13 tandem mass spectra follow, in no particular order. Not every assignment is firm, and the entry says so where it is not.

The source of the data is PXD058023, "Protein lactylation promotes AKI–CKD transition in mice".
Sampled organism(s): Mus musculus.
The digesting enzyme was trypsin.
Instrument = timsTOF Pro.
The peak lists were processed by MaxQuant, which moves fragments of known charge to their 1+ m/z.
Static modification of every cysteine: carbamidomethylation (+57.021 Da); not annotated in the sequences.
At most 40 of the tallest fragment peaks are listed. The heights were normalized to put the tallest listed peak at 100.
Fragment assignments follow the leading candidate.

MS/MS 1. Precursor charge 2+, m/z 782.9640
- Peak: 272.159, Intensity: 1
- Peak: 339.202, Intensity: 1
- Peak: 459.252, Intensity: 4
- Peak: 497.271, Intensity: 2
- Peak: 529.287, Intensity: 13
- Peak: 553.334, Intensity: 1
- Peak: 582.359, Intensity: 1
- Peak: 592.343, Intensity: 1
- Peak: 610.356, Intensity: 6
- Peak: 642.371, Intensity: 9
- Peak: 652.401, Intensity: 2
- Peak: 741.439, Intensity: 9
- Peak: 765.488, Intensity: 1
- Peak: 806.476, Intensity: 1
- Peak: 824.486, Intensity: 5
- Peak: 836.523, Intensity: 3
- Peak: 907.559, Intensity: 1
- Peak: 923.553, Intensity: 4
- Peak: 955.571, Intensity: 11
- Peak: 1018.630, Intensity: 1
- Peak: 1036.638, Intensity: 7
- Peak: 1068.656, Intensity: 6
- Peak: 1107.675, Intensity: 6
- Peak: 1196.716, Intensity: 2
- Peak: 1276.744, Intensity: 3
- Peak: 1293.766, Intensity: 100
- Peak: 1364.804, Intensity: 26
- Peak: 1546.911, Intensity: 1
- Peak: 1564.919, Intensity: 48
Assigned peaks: 1293.766 (y10) | 1564.919 (prec) | 1364.804 (y11) | 529.287 (y4) | 955.571 (y7) | 642.371 (y5) | 741.439 (y6) | 1036.638 (b9) | 610.356 (b6) | 1107.675 (b10) | 1068.656 (y8) | 824.486 (b7) | 923.553 (b8) | 1276.744 (y10-NH3) | 1196.716 (y9) | 652.401 (internal-PQIK(+86.04)V) | 497.271 (b5) | 765.488 (internal-PQIK(+86.04)VI) | 553.334 (internal-PQIK(+86.04)) | 582.359 (a6) | 272.159 (b3) | 1018.630 (b9-H2O) | 592.343 (b6-H2O) | 806.476 (b7-H2O) | 339.202 (internal-PQI)
Candidates:
#1 SLAPQIK(+86.04)VIAPWR, 0.90
PTMs: hydroxyisobutyrylation on K7 | Monoisotopic mass: 1563.9137 Da

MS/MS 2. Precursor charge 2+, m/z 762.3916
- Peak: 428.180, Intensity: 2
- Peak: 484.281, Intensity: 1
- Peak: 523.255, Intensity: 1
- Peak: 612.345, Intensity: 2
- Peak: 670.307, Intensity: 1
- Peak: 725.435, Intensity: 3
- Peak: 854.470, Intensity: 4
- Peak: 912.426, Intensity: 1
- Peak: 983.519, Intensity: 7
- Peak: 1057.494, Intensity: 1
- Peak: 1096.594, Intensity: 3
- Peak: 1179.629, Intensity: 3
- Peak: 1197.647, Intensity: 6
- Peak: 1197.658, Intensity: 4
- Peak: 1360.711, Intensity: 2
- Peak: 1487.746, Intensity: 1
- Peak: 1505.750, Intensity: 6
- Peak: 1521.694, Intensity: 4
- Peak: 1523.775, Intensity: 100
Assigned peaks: 1523.775 (prec) | 983.519 (y7) | 1197.647 (y9) | 854.470 (y6) | 1096.594 (y8) | 725.435 (y5) | 1179.629 (y9-H2O) | 612.345 (y4) | 428.180 (b3) | 1360.711 (y10) | 484.281 (y3) | 912.426 (b7) | 670.307 (b5) | 523.255 (b4-H2O)
Candidates:
#1 YYTLEEIQK(+72.02)HK, 0.75

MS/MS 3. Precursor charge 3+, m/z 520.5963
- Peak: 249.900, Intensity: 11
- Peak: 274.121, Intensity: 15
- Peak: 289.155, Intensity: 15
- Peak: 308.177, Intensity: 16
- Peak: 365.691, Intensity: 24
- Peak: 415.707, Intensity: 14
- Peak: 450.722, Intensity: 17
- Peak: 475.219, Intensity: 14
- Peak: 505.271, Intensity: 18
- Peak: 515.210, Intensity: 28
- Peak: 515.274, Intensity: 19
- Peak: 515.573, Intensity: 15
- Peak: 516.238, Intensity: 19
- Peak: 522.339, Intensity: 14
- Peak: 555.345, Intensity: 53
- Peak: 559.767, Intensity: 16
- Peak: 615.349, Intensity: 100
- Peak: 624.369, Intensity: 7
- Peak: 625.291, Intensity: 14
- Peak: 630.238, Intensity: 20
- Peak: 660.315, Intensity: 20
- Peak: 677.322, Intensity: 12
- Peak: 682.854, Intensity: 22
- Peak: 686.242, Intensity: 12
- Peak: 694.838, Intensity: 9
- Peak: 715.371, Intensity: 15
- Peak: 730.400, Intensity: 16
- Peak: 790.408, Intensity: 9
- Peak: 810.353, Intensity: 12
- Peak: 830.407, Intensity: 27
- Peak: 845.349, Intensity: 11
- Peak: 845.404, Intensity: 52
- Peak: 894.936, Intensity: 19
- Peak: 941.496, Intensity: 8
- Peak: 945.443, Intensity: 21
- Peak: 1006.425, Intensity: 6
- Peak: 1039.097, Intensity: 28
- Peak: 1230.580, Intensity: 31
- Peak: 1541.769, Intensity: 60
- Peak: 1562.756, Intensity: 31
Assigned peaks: 615.349 (y4) | 555.345 (b5) | 845.404 (y6) | 830.407 (b7) | 365.691 (y5++) | 945.443 (b8) | 559.767 (y8++) | 308.177 (y4++) | 715.371 (b6) | 415.707 (b7++)
Candidates:
#1 KIAELCDDPK(+86.04)ER, 0.40

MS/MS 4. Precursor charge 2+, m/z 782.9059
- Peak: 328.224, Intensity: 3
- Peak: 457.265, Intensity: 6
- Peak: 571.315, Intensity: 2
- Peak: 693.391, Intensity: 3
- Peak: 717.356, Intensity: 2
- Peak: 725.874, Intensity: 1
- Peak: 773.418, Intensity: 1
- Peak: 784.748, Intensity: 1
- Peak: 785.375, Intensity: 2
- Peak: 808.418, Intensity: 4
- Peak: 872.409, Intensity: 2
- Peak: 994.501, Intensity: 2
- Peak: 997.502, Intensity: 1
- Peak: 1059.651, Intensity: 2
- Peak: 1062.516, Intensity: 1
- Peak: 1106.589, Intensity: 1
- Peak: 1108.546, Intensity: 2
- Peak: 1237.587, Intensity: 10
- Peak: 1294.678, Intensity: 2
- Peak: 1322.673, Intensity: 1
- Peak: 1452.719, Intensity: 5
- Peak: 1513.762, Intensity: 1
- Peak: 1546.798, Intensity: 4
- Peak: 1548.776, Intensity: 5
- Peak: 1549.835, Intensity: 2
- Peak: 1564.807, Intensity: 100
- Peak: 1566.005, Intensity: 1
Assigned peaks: 1564.807 (prec) | 1237.587 (y9) | 457.265 (b3) | 808.418 (y6) | 328.224 (b2) | 693.391 (y5) | 1108.546 (y8) | 571.315 (b4) | 994.501 (y7) | 872.409 (b6) | 717.356 (y10-H2O++)
Candidates:
#1 LK(+86.04)ENWDYLLER, 0.90
PTMs: hydroxyisobutyrylation on K2 | Monoisotopic mass: 1563.7933 Da

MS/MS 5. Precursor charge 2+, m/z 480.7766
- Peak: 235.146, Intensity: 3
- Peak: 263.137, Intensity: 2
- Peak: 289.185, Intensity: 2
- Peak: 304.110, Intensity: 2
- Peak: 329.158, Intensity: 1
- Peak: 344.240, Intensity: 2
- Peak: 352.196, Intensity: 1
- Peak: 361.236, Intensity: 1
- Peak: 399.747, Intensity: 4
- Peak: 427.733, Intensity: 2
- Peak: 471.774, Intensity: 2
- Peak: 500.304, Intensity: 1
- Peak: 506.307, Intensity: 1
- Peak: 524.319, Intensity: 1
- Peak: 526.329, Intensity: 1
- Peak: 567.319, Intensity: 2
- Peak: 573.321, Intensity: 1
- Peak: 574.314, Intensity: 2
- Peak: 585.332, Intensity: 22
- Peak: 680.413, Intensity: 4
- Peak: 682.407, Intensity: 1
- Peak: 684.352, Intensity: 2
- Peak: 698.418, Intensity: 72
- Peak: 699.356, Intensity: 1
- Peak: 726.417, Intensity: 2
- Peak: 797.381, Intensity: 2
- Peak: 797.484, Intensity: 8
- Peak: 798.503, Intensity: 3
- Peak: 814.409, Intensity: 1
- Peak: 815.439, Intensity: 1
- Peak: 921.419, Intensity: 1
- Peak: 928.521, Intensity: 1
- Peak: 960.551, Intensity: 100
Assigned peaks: 960.551 (prec) | 698.418 (y5) | 585.332 (y4) | 797.484 (y6) | 680.413 (y5-H2O) | 235.146 (a2) | 567.319 (y4-H2O) | 263.137 (b2) | 471.774 (prec-H2O++) | 352.196 (internal-HK(+86.04))
Candidates:
#1 YVISHK(+86.04)K, 0.80
#2 YVISHKK(+86.04), 0.05

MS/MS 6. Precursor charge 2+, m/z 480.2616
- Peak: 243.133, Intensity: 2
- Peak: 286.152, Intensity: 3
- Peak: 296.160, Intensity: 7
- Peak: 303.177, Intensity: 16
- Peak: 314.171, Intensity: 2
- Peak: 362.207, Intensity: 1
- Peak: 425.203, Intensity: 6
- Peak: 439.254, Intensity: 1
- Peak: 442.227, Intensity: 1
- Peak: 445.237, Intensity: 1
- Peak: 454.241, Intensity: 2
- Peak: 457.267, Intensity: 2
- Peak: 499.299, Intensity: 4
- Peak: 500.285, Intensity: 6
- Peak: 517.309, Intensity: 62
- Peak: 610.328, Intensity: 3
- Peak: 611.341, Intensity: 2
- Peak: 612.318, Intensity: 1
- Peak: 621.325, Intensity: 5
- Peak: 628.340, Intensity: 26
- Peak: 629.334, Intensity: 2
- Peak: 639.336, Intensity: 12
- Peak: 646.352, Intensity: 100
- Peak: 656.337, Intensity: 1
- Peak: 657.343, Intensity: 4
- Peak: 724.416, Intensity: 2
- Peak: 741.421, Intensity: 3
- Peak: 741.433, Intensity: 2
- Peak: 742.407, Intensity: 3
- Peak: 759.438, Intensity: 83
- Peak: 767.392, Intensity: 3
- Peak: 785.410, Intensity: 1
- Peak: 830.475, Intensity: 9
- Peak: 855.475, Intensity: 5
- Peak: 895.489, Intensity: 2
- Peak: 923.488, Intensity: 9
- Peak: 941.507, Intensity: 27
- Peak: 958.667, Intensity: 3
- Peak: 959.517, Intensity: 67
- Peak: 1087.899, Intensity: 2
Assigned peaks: 646.352 (y4) | 759.438 (y5) | 959.517 (prec) | 517.309 (y3) | 628.340 (y4-H2O) | 303.177 (y2) | 639.336 (b5-H2O) | 830.475 (y6) | 296.160 (b3-H2O) | 425.203 (b4-H2O) | 500.285 (y3-NH3) | 499.299 (y3-H2O) | 657.343 (b5) | 286.152 (y2-NH3) | 767.392 (b6-H2O) | 741.421 (y5-H2O) | 742.407 (y5-NH3) | 243.133 (internal-LE) | 314.171 (b3) | 457.267 (internal-LEK(+86.04)) | 785.410 (b6) | 439.254 (internal-LEK(+86.04)-H2O)
Candidates:
#1 EALEK(+86.04)QR, 0.90
PTMs: hydroxyisobutyrylation on K5 | Monoisotopic mass: 958.5084 Da

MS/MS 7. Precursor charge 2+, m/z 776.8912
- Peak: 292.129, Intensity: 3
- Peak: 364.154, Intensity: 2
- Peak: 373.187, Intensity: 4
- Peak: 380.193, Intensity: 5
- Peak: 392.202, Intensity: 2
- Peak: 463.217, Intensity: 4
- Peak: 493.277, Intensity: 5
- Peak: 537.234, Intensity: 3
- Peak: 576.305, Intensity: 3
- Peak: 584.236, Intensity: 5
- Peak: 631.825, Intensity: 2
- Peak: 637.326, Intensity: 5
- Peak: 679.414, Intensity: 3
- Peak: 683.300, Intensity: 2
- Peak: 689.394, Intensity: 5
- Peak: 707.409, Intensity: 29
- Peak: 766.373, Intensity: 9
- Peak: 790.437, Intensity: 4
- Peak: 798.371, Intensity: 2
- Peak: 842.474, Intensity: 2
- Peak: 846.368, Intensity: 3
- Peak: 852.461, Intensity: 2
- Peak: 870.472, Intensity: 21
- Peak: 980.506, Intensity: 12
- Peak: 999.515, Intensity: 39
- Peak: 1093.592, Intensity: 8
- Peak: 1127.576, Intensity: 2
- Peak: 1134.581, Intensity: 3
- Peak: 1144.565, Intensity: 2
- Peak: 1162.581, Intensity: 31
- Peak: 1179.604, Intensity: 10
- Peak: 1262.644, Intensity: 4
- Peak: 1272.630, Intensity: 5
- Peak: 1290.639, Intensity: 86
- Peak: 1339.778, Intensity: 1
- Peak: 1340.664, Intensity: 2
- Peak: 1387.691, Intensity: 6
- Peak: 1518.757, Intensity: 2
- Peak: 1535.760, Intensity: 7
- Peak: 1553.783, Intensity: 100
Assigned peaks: 1290.639 (b9) | 999.515 (b7) | 1162.581 (b8) | 707.409 (b5) | 870.472 (b6) | 1387.691 (b10) | 689.394 (b5-H2O) | 1272.630 (b9-H2O) | 493.277 (b4) | 584.236 (internal-YEYQ) | 380.193 (b3) | 1262.644 (a9) | 373.187 (y3-H2O) | 537.234 (y4-NH3) | 1134.581 (a8) | 679.414 (a5) | 846.368 (y6) | 292.129 (internal-YQ) | 852.461 (b6-H2O) | 842.474 (a6) | 1144.565 (b8-H2O) | 683.300 (y5)
Candidates:
#1 EHLLK(+86.04)YEYQPF, 0.90
PTMs: hydroxyisobutyrylation on K5 | Monoisotopic mass: 1551.7609 Da

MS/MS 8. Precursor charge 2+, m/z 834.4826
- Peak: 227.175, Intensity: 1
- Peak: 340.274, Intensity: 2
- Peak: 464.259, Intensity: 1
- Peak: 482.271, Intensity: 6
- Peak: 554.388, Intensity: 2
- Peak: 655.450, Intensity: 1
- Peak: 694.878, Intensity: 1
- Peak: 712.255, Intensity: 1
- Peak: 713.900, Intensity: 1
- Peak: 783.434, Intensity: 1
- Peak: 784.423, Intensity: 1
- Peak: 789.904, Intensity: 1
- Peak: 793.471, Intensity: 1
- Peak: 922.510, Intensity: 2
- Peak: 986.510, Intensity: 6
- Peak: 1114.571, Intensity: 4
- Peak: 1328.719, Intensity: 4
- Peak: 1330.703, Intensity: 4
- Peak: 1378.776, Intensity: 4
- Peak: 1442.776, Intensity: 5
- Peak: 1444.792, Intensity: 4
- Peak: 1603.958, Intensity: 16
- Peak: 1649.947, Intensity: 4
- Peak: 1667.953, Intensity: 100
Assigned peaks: 1667.953 (prec) | 986.510 (y8) | 482.271 (y4) | 1114.571 (y9) | 1328.719 (y10) | 554.388 (b4) | 922.510 (y8-CH4SO) | 464.259 (y4-H2O) | 227.175 (b2)
Candidates:
#1 LIIK(+86.04)QM(+15.99)MLIHTPK, 0.20
#2 LIIK(+86.04)QMM(+15.99)LIHTPK, 0.15

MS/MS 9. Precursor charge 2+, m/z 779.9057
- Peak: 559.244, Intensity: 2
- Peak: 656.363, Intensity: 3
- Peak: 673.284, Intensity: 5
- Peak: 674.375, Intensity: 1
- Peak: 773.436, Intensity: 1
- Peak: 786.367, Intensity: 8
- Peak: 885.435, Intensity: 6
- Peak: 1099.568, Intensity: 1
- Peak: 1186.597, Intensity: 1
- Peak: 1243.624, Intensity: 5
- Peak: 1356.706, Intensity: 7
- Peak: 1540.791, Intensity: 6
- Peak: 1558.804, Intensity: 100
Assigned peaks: 1558.804 (prec) | 786.367 (y6) | 1356.706 (y11) | 885.435 (y7) | 673.284 (y5) | 1243.624 (y10) | 656.363 (b6-H2O) | 559.244 (y4) | 1099.568 (y8) | 773.436 (b7) | 1186.597 (y9) | 674.375 (b6)
Candidates:
#1 TTLGSK(+86.04)VINSCHR, 0.90
PTMs: hydroxyisobutyrylation on K6 | Monoisotopic mass: 1557.7933 Da

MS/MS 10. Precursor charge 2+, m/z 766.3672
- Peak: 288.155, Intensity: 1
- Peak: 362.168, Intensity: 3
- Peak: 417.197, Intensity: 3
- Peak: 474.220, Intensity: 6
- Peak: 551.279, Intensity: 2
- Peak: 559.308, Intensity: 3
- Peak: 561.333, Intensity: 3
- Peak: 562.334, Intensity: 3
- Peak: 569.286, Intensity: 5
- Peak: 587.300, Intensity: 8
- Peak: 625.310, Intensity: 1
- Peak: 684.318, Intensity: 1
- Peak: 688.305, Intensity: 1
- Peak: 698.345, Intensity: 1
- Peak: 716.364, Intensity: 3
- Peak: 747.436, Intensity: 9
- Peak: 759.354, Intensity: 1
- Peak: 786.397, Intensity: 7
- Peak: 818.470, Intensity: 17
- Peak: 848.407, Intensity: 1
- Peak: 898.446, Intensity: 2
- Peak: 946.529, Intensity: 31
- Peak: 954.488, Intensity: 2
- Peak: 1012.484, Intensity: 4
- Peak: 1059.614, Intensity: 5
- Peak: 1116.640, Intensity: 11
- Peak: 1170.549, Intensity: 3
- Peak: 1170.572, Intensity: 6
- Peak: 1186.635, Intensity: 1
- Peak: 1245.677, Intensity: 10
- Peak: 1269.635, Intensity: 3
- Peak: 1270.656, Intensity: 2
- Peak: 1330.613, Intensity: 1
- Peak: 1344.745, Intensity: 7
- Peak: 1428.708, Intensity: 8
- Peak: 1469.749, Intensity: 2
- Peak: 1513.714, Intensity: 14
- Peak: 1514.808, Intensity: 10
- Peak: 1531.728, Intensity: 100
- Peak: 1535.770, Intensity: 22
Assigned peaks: 1170.572 (y10) | 1012.484 (y8) | 1269.635 (y11) | 362.168 (b3) | 898.446 (y7) | 288.155 (y3-NH3) | 684.318 (y6) | 848.407 (b7)
Candidates:
#1 FDVGTNK(+86.04)YDTSAK, 0.40

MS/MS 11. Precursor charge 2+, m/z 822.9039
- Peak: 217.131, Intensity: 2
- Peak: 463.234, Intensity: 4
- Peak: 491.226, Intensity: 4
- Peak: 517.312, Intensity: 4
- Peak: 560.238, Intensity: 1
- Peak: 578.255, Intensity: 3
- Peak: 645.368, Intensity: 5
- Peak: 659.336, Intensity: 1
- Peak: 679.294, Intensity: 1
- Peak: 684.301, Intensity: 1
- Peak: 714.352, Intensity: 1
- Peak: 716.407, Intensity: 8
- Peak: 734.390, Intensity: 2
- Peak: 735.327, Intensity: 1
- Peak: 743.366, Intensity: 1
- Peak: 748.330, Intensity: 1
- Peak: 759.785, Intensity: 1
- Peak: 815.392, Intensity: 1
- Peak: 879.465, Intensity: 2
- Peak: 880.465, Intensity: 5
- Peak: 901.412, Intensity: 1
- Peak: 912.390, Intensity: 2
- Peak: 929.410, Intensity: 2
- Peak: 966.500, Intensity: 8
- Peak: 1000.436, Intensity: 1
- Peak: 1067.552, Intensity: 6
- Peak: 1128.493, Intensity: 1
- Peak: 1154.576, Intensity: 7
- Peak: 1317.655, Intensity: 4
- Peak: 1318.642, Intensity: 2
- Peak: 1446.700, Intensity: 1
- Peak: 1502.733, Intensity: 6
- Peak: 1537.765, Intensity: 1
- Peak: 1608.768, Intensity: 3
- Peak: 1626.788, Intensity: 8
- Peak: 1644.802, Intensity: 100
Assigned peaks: 1644.802 (prec) | 966.500 (y7) | 716.407 (y5) | 1154.576 (y9) | 1502.733 (y12) | 1067.552 (y8) | 645.368 (y4) | 491.226 (b5) | 1317.655 (y10) | 517.312 (y3) | 463.234 (a5) | 578.255 (b6) | 929.410 (b9) | 879.465 (y6) | 912.390 (b9-NH3) | 1128.493 (b11) | 659.336 (y10++) | 714.352 (y11-H2O++) | 748.330 (b8-H2O) | 1000.436 (b10) | 743.366 (y12-NH3++) | 560.238 (b6-H2O) | 901.412 (a9) | 679.294 (b7)
Candidates:
#1 AAGQYSTSYAQQK(+86.04)R, 0.90
PTMs: hydroxyisobutyrylation on K13 | Monoisotopic mass: 1643.7903 Da

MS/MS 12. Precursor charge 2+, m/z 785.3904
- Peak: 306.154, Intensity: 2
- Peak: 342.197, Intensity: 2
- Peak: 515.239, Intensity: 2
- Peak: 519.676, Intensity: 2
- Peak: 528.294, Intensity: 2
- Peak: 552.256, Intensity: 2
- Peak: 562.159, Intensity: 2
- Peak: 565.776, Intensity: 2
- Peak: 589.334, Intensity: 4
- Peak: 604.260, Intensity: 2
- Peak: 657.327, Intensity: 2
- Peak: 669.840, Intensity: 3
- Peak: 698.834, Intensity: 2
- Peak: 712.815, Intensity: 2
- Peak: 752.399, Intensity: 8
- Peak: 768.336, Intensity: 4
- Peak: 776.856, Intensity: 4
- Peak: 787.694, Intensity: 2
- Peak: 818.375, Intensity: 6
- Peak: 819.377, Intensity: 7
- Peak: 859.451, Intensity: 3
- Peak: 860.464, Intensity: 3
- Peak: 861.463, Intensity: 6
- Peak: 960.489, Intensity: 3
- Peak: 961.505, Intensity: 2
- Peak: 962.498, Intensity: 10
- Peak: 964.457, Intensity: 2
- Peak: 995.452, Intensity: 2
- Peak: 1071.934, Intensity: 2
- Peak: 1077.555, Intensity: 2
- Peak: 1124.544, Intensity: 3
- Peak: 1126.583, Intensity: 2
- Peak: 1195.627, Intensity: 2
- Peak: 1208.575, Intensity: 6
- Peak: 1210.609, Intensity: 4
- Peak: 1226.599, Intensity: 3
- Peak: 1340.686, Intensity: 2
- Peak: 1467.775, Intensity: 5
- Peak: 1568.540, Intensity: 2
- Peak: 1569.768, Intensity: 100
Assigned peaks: 1569.768 (prec) | 752.399 (b5) | 818.375 (y7) | 1208.575 (y10) | 589.334 (b4) | 960.489 (b7-NH3)
Candidates:
#1 FK(+86.04)VQYPQSQACK, 0.40

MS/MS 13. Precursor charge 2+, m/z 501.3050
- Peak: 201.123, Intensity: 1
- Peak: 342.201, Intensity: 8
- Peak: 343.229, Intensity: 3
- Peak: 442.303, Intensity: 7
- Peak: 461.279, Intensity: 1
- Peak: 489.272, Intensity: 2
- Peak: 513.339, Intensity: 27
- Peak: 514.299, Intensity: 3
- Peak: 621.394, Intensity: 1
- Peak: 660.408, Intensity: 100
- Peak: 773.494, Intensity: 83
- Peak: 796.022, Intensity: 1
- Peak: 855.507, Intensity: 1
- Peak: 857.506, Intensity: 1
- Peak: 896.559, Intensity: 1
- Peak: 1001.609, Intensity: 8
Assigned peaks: 660.408 (y4) | 773.494 (y5) | 342.201 (b3) | 1001.609 (prec) | 514.299 (internal-K(+86.04)LW) | 201.123 (a2) | 855.507 (b6)
Candidates:
#1 VELK(+86.04)LWK, 0.40
#2 VELKLWK(+86.04), 0.20